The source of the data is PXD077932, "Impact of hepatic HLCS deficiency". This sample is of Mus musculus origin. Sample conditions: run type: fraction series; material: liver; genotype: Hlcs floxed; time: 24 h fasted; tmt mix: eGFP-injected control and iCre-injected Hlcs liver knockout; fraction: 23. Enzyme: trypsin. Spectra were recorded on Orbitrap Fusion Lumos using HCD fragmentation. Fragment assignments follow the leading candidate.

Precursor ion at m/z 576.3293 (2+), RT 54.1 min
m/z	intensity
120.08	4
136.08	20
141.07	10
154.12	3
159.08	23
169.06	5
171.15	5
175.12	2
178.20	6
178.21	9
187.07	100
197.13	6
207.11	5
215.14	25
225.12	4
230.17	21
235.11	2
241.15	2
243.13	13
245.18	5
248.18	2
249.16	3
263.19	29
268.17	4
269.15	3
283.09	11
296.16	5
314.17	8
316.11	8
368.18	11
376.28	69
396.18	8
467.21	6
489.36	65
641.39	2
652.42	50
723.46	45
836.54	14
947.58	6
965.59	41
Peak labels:
imm(Y) 136.08
a2+ 215.14
b2-H2O+ 225.12
cleaved tag 230.17
b2+ 243.13
b3-H2O+ 296.16
b3+ 314.17
y1+ 376.28
y2+ 489.36
y3+ 652.42
Candidate: ELAGEYLK(tmt), 0.40; alternatively EALGEYLK(tmt), 0.35
Measured neutral mass: 1150.644 Da